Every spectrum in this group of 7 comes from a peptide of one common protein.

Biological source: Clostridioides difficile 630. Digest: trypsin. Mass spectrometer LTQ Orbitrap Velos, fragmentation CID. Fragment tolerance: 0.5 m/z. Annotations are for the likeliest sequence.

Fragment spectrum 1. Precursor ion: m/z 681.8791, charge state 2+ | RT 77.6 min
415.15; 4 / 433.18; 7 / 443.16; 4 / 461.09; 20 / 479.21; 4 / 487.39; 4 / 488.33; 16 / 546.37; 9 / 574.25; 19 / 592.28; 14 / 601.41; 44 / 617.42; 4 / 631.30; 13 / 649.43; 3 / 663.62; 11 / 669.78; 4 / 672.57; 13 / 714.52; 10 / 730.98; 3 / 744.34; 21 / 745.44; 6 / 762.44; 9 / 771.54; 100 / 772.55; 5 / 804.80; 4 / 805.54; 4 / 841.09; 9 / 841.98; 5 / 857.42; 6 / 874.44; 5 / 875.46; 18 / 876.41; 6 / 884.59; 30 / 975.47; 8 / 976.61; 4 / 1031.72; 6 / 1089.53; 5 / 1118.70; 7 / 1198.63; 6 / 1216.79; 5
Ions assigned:
y7	771.54
y5	601.41
y8	884.59
b7-18	744.34
b4-18	461.09
b5-18	574.25
b8	875.46
y4	488.33
b5	592.28
b6-18	631.30
y6	714.52
b7	762.44
y10	1118.70
b8 isotope	876.41
b8-18	857.42
y9	1031.72
b7-18 isotope	745.44
b11-18	1198.63
y7 isotope	772.55
b4	479.21
y11(2+)	617.42
b6	649.43
Peptide call: EDSFIGIIDLLK (confidence 0.99)

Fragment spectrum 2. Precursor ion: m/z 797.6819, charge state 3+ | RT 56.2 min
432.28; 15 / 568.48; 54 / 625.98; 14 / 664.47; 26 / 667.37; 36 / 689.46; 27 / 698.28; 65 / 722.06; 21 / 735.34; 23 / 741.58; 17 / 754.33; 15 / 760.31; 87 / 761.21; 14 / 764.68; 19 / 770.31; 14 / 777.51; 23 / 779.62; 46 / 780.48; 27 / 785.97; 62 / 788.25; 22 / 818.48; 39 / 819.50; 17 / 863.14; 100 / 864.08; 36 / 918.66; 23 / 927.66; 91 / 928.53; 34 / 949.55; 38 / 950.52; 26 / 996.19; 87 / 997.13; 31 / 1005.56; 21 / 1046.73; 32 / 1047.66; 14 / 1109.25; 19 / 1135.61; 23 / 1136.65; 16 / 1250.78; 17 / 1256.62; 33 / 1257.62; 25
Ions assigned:
y14(2+)	863.14
y15(2+)	927.66
y19(3+)	760.31
y16(2+)	996.19
y17(3+)	698.28
y8(2+)	568.48
y6	818.48
y7	949.55
b6	667.37
b12	1256.62
y17(2+)	1046.73
y5	689.46
y16(3+)	664.47
y7 isotope	950.52
b12 isotope	1257.62
b8-18	777.51
y8	1135.61
y15-18(2+)	918.66
b13(2+)	722.06
b19(2+)	1109.25
y6 isotope	819.50
y8 isotope	1136.65
y3	432.28
y9(2+)	625.98
Peptide call: IGETHEGASQMDWMEQEKER (confidence 0.99)

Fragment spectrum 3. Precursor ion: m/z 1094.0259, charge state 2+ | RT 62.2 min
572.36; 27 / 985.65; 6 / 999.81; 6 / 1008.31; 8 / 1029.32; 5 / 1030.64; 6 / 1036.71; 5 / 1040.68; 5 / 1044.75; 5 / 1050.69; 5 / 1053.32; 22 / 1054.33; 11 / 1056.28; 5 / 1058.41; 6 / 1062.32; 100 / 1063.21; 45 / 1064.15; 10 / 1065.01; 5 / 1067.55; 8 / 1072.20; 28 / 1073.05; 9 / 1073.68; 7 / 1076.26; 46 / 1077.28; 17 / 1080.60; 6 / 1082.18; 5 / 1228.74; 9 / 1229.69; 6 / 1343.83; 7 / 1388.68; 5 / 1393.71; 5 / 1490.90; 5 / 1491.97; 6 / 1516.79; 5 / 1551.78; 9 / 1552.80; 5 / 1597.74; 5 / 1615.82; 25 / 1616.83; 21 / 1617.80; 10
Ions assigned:
y6	572.36
b13	1615.82
b13 isotope	1616.83
y11	1228.74
y17(2+)	1008.31
y10-18	1073.68
y12	1343.83
y11 isotope	1229.69
y13 isotope	1491.97
b17(2+)	985.65
b13-18	1597.74
y13	1490.90
b12	1516.79
b11	1388.68
Peptide call: ATYTM[Oxidation]IFDHYEQVPASVAK (confidence 0.99)

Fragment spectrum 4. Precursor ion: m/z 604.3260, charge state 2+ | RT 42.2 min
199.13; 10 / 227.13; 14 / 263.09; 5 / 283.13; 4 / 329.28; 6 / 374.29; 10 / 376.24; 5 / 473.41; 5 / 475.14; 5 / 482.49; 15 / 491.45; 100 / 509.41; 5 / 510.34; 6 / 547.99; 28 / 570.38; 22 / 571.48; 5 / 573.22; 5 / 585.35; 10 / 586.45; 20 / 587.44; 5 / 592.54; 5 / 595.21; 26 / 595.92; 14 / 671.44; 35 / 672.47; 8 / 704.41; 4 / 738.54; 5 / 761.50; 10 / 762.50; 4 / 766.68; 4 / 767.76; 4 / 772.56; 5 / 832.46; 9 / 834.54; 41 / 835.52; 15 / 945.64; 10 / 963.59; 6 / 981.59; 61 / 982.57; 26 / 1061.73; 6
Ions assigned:
y8(2+)	491.45
y8	981.59
y7	834.54
y6	671.44
y9(2+)	547.99
prec-18(2+)	595.21
y8 isotope	982.57
y5	570.38
y8-18(2+)	482.49
y7 isotope	835.52
b2	227.13
b3	374.29
a2	199.13
y6 isotope	672.47
y8-18	963.59
b9	1061.73
y5 isotope	571.48
a4	509.41
Peptide call: ILFYTGQTHK (confidence 0.99)

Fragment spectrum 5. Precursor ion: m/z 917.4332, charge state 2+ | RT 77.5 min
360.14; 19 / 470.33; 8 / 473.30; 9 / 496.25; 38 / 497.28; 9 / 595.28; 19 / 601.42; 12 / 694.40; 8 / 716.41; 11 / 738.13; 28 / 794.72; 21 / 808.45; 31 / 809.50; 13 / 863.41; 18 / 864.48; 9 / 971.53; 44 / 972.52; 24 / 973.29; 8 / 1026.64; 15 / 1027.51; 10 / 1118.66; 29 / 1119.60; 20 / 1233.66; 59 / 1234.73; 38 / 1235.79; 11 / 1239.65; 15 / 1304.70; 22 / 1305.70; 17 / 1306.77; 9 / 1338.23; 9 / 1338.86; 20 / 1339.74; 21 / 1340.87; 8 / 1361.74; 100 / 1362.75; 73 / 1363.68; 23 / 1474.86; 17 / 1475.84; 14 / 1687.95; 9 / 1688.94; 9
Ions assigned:
y12	1361.74
y12 isotope	1362.75
y10	1233.66
y8	971.53
y4	496.25
y10 isotope	1234.73
y7	808.45
y9	1118.66
y13(2+)	738.13
y8 isotope	972.52
y11	1304.70
y14(2+)	794.72
b12 isotope	1339.74
y9 isotope	1119.60
b12	1338.86
y5	595.28
b3	360.14
b8	863.41
y13	1474.86
y11 isotope	1305.70
b9	1026.64
b11	1239.65
y13 isotope	1475.84
y7 isotope	809.50
b6	601.42
b7	716.41
b9 isotope	1027.51
b15 isotope	1688.94
y4 isotope	497.28
b15	1687.95
b8 isotope	864.48
b4	473.30
y6	694.40
Peptide call: MDILGADFYNVVSMMK (confidence 0.99)

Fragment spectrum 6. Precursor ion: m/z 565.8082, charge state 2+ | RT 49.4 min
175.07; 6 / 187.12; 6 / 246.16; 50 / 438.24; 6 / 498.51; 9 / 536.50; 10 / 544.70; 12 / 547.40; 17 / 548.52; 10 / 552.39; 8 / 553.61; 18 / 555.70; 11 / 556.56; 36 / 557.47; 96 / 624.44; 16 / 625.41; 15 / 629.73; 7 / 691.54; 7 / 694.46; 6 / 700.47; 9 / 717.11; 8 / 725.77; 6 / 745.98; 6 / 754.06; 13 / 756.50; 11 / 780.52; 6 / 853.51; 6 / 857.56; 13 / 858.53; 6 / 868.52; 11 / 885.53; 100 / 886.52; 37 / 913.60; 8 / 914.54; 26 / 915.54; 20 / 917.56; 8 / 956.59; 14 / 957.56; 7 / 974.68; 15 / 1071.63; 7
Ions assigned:
b8	885.53
y2	246.16
b8 isotope	886.52
prec-18(2+)	556.56
y9	974.68
b9	956.59
a8	857.56
b7	756.50
b8-17	868.52
y8	917.56
y6	691.54
y1	175.07
Peptide call: RGLIQGMEAR (confidence 0.99)

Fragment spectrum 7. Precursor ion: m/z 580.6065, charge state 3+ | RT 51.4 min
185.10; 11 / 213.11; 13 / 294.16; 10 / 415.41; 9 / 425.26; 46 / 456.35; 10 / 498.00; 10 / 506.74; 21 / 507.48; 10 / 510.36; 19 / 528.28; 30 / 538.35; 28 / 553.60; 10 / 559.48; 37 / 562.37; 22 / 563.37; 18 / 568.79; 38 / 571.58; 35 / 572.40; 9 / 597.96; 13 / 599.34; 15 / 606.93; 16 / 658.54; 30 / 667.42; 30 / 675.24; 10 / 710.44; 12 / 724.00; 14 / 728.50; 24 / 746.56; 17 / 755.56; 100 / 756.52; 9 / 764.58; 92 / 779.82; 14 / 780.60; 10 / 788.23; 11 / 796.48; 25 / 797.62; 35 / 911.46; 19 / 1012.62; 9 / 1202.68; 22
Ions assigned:
y13-18(2+)	755.56
y13(2+)	764.58
y3	425.26
b14(2+)	797.62
y9(2+)	571.58
y5	667.42
b5 or b10-18(2+)	528.28
b12(2+)	658.54
y4	538.35
y6	796.48
b7	728.50
b11	1202.68
y9-18(2+)	562.37
y8(2+)	506.74
b5-18	510.36
y7	911.46
y10(2+)	606.93
b6	599.34
b13(2+)	724.00
b2 or y3(2+)	213.11
y10-18(2+)	597.96
b7-18	710.44
y8-18(2+)	498.00
y2	294.16
y7(2+)	456.35
y8	1012.62
b8(2+)	415.41
Peptide call: LVESVAETDEELMM[Oxidation]K (confidence 0.95)

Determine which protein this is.
Elongation factor G (fusA, Q18CF4).

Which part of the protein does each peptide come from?
ILFYTGQTHK (30-39), IGETHEGASQMDWMEQEKER (40-59), MDILGADFYNVVSMMK (137-152), EDSFIGIIDLLK (169-180), LVESVAETDEELMMK (214-228), RGLIQGMEAR (625-634), ATYTMIFDHYEQVPASVAK (664-682).

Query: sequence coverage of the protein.
The sequence coverage is 102 of 688 residues, equal to 15%.